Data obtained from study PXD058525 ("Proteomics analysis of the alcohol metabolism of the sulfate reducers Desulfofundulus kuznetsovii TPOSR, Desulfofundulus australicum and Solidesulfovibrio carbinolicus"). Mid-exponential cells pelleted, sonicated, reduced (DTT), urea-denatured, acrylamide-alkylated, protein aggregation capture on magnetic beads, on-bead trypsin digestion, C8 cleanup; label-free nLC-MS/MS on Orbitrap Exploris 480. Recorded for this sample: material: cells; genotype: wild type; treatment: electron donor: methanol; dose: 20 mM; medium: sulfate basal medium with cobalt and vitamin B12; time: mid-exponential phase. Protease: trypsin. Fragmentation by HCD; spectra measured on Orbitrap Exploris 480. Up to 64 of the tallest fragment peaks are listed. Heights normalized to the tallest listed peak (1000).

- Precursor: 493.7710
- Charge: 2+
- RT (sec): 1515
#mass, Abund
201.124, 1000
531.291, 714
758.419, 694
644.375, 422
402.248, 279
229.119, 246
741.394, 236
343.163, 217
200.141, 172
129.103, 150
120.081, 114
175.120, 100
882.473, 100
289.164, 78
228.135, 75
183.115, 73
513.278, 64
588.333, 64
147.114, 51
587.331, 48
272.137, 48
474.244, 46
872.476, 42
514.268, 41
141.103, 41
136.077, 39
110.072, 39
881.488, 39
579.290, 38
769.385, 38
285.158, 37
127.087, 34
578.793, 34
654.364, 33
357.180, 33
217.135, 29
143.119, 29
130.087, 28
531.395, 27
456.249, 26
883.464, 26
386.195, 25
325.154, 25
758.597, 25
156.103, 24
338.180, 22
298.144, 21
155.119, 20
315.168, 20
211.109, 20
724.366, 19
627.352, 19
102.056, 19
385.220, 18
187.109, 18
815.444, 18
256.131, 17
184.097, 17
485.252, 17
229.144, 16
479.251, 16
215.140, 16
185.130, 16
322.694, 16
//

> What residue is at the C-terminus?
Arginine, R.

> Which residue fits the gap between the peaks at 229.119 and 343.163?
A residue mass of 114.043, that of asparagine (N), matches the observed gap of 114.044.

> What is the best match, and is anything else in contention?
- DLNIEINR [99%]

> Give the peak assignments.
| m/z | ion |
|---|---|
| 201.124 | a2 |
| 531.291 | y4 |
| 758.419 | y6 |
| 644.375 | y5 |
| 402.248 | y3 |
| 229.119 | b2 |
| 741.394 | y6-NH3 |
| 343.163 | b3 |
| 200.141 | internal LN-CO |
| 175.120 | y1 |
| 289.164 | y2 |
| 228.135 | internal LN |
| 513.278 | y4-H2O |
| 272.137 | y2-NH3 |
| 514.268 | y4-NH3 |
| 357.180 | internal NIE |
| 456.249 | b4 |
| 325.154 | b3-H2O |
| 315.168 | a3 |
| 211.109 | b2-H2O |
| 627.352 | y5-NH3 |
| 102.056 | E immonium |
| 385.220 | y3-NH3 |
| 485.252 | prec-NH3(2+) |
| 322.694 | y5(2+) |

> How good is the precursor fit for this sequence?
The m/z should be 493.7669 in theory, so the error is +8.3 ppm.